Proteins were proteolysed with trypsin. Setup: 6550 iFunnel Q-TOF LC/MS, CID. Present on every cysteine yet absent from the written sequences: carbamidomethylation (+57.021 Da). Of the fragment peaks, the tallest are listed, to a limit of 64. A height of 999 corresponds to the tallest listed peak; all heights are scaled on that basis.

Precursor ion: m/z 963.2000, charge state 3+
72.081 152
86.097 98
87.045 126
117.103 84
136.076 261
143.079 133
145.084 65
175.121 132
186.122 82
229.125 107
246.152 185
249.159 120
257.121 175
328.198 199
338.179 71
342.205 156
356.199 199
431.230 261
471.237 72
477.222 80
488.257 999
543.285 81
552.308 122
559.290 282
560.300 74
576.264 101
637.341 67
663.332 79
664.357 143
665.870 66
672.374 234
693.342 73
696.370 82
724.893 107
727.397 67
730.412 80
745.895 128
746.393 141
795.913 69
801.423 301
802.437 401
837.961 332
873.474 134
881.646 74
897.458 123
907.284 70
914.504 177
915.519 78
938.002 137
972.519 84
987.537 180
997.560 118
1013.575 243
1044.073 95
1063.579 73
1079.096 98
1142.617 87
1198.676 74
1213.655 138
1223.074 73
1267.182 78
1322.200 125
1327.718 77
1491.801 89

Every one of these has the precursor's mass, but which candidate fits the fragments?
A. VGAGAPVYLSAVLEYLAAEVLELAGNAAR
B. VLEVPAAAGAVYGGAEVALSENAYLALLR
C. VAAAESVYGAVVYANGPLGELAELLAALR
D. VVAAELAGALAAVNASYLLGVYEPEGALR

VGAGAPVYLSAVLEYLAAEVLELAGNAAR, option A.

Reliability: 90%
What each peak is:
| m/z | ion |
|---|---|
| 175.121 | y1 |
| 246.152 | y2 |
| 431.230 | y4 |
| 488.257 | y5 |
| 559.290 | y6 |
| 672.374 | y7 |
| 801.423 | y8 |
| 914.504 | y9 |
| 1013.575 | y10 |
| 1142.617 | y11 |
| 1213.655 | y12 |
| 356.199 | b5 |
| 552.308 | b7 |
| 1198.676 | b13 |
| 1327.718 | b14 |
| 471.237 | y5-NH3 |
| 1322.200 | y26-NH3²⁺ |
| 338.179 | b5-H2O |
| 328.198 | a5 |
| 342.205 | int(VLE) |
| 72.081 | immonium V |
| 86.097 | immonium L/I |
| 136.076 | immonium Y |